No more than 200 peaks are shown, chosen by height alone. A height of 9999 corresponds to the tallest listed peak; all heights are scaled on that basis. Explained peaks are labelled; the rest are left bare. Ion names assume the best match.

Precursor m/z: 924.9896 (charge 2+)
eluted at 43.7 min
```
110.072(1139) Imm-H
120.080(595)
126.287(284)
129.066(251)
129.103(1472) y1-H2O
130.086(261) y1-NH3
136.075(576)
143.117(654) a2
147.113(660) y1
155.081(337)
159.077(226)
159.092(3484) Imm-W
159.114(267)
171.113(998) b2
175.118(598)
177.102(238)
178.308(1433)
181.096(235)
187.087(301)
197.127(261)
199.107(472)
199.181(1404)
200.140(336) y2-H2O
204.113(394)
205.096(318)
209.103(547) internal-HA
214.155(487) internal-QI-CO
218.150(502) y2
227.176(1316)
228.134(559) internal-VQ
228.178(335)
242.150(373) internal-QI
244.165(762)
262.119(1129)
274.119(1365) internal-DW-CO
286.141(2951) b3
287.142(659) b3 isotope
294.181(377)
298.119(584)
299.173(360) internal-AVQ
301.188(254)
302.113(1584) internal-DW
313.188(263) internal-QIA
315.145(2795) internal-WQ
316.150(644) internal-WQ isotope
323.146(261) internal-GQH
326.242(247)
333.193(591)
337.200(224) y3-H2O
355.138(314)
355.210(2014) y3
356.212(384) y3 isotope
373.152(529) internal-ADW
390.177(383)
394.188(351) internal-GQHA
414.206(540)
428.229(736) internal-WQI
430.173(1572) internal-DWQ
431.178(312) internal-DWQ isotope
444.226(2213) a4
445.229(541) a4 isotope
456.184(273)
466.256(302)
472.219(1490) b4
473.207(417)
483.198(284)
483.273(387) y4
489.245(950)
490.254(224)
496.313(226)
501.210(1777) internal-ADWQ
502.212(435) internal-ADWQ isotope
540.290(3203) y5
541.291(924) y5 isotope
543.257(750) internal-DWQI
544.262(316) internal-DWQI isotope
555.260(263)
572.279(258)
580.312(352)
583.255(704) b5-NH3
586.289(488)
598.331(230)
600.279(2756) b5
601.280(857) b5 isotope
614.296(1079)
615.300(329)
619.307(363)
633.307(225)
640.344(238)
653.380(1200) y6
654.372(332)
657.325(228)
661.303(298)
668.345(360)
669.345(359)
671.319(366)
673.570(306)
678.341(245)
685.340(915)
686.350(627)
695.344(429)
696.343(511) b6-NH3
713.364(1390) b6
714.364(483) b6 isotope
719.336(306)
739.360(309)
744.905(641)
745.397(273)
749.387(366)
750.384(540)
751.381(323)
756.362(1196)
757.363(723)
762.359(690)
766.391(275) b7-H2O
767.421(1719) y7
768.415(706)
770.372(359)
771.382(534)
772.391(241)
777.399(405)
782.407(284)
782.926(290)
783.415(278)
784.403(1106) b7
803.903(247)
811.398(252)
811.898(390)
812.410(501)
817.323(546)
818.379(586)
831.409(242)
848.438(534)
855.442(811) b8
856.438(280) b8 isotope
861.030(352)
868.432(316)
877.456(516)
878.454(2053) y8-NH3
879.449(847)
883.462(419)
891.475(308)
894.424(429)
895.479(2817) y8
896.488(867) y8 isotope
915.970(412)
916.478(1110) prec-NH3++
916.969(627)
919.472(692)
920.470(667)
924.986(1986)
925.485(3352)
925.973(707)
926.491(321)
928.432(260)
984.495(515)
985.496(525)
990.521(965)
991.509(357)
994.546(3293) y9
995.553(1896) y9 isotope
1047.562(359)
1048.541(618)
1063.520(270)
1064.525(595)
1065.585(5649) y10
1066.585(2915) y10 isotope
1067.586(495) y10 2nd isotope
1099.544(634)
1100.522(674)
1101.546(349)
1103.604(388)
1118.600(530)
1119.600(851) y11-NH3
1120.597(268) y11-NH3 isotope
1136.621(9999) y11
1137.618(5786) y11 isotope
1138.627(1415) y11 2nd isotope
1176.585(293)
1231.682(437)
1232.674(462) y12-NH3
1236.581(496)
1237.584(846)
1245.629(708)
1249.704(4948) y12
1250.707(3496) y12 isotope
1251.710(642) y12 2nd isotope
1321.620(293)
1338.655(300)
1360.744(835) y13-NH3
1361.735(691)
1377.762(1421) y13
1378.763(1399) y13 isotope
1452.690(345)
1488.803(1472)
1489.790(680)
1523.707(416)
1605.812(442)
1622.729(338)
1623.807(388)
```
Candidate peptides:
1) VADWQIAAVQNIGQHAK, 0.99
Theoretical neutral mass: 1847.9642 Da
Mass error: +0.2 ppm
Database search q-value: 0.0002
Observed mass: 1847.965 Da
Order taken from the database: V1-A2

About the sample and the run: Proteolytic enzyme: trypsin. Fragmentation by HCD; spectra measured on Orbitrap Fusion Lumos.